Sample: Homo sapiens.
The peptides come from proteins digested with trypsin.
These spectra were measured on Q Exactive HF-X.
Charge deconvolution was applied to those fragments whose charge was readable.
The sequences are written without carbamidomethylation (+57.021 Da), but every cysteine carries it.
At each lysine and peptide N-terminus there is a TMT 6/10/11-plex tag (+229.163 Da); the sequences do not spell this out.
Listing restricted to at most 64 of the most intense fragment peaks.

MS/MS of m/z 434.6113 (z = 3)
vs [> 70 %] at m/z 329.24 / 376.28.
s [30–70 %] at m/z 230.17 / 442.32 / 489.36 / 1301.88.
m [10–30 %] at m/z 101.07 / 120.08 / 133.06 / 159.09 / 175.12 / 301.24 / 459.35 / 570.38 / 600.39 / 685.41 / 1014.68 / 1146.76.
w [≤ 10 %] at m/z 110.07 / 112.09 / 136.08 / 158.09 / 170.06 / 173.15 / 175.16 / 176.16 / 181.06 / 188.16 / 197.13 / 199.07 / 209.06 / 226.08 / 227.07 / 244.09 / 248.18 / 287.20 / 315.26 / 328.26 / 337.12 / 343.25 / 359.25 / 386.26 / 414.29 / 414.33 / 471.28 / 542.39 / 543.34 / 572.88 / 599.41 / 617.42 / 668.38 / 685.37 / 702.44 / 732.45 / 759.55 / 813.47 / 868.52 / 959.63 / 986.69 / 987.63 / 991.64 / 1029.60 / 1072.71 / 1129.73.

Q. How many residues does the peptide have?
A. It contains 7 residues.

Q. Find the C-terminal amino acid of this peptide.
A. Lysine (K)

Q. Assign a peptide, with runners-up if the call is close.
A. VLQDQLK
P(correct): 99%

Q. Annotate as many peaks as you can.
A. 376.28 [y1], 329.24 [b1], 442.32 [b2], 230.17 [cleaved tag], 489.36 [y2], 570.38 [b3], 685.41 [b4], 101.07 [Q immonium], 301.24 [a1], 600.39 [y3-NH3], 244.09 [QD internal], 414.33 [a2], 813.47 [b5], 542.39 [a3], 668.38 [b4-NH3], 599.41 [y3-H2O], 617.42 [y3], 359.25 [y1-NH3], 732.45 [y4]

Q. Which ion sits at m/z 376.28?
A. That peak, m/z 376.28, is y1: the last residue (K), charge 1+.

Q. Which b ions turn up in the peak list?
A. b1, b2, b3, b4 and b5.

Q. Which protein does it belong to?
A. Golgi membrane protein 1 (GOLM1, Q8NBJ4), residues 119 to 125.

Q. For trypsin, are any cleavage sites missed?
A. None present.